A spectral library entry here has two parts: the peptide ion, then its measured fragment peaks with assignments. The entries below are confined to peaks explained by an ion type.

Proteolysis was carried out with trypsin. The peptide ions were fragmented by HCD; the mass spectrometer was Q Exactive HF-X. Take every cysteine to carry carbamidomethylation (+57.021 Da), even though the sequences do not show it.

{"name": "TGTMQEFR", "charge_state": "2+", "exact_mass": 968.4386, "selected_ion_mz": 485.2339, "peaks": [[101.073, 5, "imm(Q)"], [104.055, 17, "imm(M)"], [120.083, 12, "imm(F)"], [131.083, 25, "a2"], [141.068, 10, "b2-H2O"], [158.094, 8, "y1-NH3"], [159.079, 44, "b2"], [175.122, 32, "y1"], [205.103, 19, "int. TM-CO"], [215.087, 6, "int. TM-H2O"], [233.099, 5, "int. TM"], [242.117, 16, "b3-H2O"], [260.130, 23, "b3"], [290.154, 9, "y4^2"], [305.165, 5, "y2-NH3"], [322.192, 44, "y2"], [355.672, 9, "y5^2"], [373.159, 5, "b4-H2O"], [397.191, 7, "y6-H2O^2"], [425.703, 26, "y7-H2O^2"], [451.236, 39, "y3"], [476.227, 12, "p-H2O^2"], [561.287, 12, "y4-H2O"], [562.271, 19, "y4-NH3"], [579.296, 100, "y4"], [693.307, 5, "y5-NH3"], [710.338, 78, "y5"], [811.387, 35, "y6"], [850.401, 6, "y7-H2O"], [868.411, 27, "y7"]]}
Confidence: very strong, 99%